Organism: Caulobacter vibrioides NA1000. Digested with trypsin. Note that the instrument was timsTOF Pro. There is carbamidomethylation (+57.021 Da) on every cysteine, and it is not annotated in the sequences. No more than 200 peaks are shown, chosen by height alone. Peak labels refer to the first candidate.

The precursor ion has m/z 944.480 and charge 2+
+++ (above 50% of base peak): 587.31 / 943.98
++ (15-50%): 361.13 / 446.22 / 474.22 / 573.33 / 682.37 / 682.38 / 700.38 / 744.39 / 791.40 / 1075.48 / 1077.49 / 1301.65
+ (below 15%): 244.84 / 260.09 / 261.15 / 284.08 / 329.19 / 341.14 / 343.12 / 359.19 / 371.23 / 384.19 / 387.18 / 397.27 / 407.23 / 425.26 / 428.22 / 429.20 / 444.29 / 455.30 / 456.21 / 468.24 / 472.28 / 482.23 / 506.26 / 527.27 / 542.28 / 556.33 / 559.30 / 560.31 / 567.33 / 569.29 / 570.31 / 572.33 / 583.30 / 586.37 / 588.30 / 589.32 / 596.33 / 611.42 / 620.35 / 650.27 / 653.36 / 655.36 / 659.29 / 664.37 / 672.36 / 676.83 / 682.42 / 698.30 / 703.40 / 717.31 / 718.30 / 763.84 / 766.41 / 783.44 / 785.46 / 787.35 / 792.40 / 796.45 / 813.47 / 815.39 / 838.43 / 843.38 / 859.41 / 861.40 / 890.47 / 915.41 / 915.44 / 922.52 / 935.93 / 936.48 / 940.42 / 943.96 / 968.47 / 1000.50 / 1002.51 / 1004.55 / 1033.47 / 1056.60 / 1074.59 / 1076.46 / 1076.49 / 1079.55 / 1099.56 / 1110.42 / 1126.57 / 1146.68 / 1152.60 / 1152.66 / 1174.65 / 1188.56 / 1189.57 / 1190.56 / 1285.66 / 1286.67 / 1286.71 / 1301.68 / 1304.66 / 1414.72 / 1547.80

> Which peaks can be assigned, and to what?
y(3) 425.26, y(4) 572.33, y(6) 744.39, y(7) 859.41, y(9) 1075.48, y(10) 1188.56, y(11) 1301.65, y(12) 1414.72, b(4) 361.13, b(5) 474.22, b(6) 587.31, b(7) 700.38, b(8) 813.47, b(4)-H2O 343.12, b(5)-H2O 456.21, b(6)-H2O 569.29, b(7)-H2O 682.38, b(11)-H2O 1126.57, int(TSGL) 359.19, int(SGLI) 371.23, y(9) 13C 1076.49, y(10) 13C 1189.57

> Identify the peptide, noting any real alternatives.
DTSGLILITDDGDFLHR - 99%
Apparently also in the isolation window: IEVDSDGVALVTFDVPGR (2+, m/z 944.99): y(3) 329.19, b(6) 659.29, y(7) 791.40, b(8) 815.39, y(10) 1074.59